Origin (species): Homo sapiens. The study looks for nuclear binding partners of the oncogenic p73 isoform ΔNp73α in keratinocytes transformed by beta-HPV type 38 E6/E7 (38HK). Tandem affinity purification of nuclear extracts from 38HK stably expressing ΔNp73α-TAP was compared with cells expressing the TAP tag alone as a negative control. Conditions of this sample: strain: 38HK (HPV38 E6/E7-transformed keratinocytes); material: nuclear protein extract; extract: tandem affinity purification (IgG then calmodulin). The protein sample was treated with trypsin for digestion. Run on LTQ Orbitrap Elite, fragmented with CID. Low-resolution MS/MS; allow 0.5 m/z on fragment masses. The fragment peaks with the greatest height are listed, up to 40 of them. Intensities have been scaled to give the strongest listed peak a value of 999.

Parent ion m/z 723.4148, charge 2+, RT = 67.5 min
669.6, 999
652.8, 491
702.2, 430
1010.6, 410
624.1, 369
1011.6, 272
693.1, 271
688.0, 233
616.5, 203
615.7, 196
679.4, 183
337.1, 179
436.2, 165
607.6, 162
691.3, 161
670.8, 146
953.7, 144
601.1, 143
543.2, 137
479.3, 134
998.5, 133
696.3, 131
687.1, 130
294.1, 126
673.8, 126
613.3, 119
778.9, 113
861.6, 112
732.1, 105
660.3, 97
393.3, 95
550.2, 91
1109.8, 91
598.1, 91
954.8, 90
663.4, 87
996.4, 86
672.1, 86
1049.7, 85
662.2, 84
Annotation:
| m/z | ion |
|---|---|
| 953.7 | y9 |
| 1010.6 | y10 +G |
| 1109.8 | y11 +V |
| 624.1 | y12^2 +H |
| 652.8 | y13^2 +G |
| 337.1 | b3 +[+43.0058]-VGH |
| 436.2 | b4 +V |
| 954.8 | y9+i |
| 1011.6 | y10+i |
Interpretation: [+43.0058]-VGHVGPLQIGQAVK 0.75
Neutral mass: 1444.815 Da